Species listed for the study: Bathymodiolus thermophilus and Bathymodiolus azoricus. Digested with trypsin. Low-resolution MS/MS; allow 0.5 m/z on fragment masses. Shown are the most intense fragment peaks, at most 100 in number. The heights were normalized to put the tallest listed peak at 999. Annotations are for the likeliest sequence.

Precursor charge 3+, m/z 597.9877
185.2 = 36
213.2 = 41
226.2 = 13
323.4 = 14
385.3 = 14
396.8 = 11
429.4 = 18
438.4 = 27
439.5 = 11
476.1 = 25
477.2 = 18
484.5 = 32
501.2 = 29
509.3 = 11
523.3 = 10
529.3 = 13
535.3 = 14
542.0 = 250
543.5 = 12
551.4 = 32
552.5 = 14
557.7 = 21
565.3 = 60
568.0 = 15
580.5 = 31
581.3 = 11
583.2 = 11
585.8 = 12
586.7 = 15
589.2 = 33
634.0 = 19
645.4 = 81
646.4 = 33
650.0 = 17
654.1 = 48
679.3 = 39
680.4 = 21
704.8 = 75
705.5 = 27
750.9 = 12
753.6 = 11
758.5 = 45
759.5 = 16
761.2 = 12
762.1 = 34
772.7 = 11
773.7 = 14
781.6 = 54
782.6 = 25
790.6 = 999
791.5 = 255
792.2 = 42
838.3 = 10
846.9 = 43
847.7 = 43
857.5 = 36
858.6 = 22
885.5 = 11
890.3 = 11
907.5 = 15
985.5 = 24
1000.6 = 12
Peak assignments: 679.3 is y6 | 762.1 is y14 2+ | 790.6 is y15 2+ +G | 846.9 is y16 2+ +I | 213.2 is b2 +VI | 185.2 is a2 | 680.4 is y6 isotope
Suggested sequence: VIGDTGDKVDIGNIFTK
ID confidence: secure, 99%
Next best: nothing close
PTMs: none | Chemical formula: C79H130N20O27 | Calculated mass: 1790.9414 Da | Precursor mass error: -0.1 ppm | Backbone bonds with an ion: 4 of 16 | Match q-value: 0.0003 | Observed mass: 1790.941 Da | Stretches of unproven order: D4-I11, G12-K17